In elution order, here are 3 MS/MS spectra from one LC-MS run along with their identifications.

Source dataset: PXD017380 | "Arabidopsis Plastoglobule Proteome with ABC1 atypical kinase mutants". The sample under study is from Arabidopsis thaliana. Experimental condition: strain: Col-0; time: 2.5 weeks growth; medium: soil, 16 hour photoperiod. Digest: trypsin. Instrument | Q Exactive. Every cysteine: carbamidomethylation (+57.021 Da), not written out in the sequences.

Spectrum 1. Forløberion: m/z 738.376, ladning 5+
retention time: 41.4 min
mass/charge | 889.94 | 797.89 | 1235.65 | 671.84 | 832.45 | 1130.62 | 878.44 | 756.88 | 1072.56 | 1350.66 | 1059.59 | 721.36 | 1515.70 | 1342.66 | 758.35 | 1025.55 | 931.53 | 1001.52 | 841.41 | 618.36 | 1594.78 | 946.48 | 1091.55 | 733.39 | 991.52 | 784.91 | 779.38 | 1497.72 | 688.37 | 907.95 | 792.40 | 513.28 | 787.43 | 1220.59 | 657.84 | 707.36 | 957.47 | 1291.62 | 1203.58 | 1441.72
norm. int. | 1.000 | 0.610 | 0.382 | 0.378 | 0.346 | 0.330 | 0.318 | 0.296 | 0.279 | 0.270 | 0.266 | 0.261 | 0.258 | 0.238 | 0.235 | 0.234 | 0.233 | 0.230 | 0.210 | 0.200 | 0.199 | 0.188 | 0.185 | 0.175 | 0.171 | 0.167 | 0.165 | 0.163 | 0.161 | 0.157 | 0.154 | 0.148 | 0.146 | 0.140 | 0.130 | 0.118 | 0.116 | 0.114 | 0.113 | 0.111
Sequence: AVM(+15.99)LADM(+15.99)AHISGLVAANVIPSPFDYADVVTTTTHK (0.90)
Calculated monoisotopic mass: 3686.8324 Da
Annotation: y6 = 688.37; y7 = 787.43; y9 = 1001.52; y10 = 1072.56; y11 = 1235.65; y12 = 1350.66; y13 = 1497.72; y14 = 1594.78; y14++ = 797.89; y15++ = 841.41; y16++ = 889.94; y17++ = 946.48; b13 = 1342.66; b13++ = 671.84; b14 = 1441.72; b14++ = 721.36; b15++ = 756.88; b16++ = 792.40

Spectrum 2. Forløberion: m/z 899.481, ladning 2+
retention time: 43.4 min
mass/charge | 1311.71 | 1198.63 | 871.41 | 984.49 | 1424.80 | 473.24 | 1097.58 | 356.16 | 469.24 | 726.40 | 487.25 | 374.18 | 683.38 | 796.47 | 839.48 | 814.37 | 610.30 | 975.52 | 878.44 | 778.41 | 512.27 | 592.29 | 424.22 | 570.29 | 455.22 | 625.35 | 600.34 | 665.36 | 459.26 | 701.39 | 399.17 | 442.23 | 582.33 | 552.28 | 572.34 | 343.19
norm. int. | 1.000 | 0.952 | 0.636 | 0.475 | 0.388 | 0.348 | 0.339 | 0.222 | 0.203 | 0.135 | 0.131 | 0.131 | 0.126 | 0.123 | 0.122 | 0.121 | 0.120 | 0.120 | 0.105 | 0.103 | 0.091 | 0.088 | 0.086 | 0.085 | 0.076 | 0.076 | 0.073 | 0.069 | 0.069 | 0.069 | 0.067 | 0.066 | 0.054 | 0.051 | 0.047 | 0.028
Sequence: (+42.01)-SIMLIGNKCDLAHKR (0.90)
Calculated monoisotopic mass: 1796.9389 Da
Annotation: y10 = 1198.63; y11 = 1311.71; y12 = 1424.80; y13++ = 778.41; b3 = 374.18; b5 = 600.34; b5-H2O = 582.33

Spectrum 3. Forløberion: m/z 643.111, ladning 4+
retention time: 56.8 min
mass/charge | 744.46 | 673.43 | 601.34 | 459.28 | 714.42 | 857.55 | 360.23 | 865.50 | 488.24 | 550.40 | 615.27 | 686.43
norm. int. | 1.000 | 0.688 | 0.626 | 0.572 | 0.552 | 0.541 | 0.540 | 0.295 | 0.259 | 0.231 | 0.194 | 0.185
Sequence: GGYPILIIAEDIEQEALATLVVNK (0.90)
Calculated monoisotopic mass: 2568.4051 Da
Annotation: y3 = 360.23; y6 = 673.43; y7 = 744.46; y8 = 857.55; b5 = 488.24; b6 = 601.34; b7 = 714.42; PILII internal = 550.40